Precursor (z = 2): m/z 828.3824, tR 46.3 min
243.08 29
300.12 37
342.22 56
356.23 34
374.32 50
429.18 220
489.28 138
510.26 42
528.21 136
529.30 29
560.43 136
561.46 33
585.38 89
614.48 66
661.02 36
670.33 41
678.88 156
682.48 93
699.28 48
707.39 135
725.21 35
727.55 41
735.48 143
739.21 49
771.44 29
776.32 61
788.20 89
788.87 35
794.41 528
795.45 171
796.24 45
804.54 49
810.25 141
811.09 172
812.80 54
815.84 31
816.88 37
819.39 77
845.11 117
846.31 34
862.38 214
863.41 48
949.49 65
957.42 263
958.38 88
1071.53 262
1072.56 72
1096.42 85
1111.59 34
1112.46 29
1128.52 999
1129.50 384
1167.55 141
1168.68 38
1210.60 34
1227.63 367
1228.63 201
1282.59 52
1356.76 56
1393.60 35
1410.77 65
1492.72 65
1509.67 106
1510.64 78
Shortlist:
1. DALEVGNYSM[Oxidation]ADQVK (prob. 99%)
Elemental formula: C69H110N18O27S; Calculated mass: 1654.7509 Da; Precursor error: -0.4 ppm; Share of listed intensity explained: 83%; Precursor neutral mass: 1654.750 Da; Residues whose order the peaks leave open: D1-A2, Q13-V14
What each peak is:
- 1128.52: y10
- 794.41: y7
- 1129.50: y10 M+1
- 1227.63: y11
- 957.42: y8
- 1071.53: y9
- 429.18: b4
- 862.38: b8
- 1228.63: y11 M+1
- 795.45: y7 M+1
- 678.88: y12(2+)
- 735.48: y13(2+)
- 1167.55: b11
- 489.28: y4
- 528.21: b5
- 560.43: y5
- 707.39: y6
- 1509.67: b14
- 585.38: b6
- 958.38: y8 M+1
- 1096.42: b10
- 1510.64: b14 M+1
- 819.39: precursor-H2O(2+)
- 1072.56: y9 M+1
- 614.48: y11(2+)
- 1492.72: b14-NH3
- 949.49: b9
- 776.32: y7-H2O
- 1356.76: y12
- 1282.59: b12
- 374.32: y3
- 699.28: b7
- 863.41: b8 M+1
- 510.26: b5-H2O
- 1168.68: b11 M+1
- 300.12: b3
- 1393.60: b13-NH3
- 356.23: y3-H2O
- 1210.60: y11-NH3
- 1111.59: y10-NH3
- 561.46: y5 M+1
- 1112.46: y10-NH3 M+1
- 529.30: b5 M+1

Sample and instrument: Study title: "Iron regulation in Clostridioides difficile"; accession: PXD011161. The sample was obtained from Clostridioides difficile 050-P50-2011. Sample details: material: cells (cytoplasmic proteome); genotype: wild type; treatment: high iron; dose: 15 µM iron; time: exponential growth phase; medium: Clostridium difficile minimal medium (CDMM). Peptides were generated by digestion with trypsin. Fragmentation by CID; spectra measured on LTQ Orbitrap Elite. Fragment masses are of low resolution, good to about 0.5 m/z.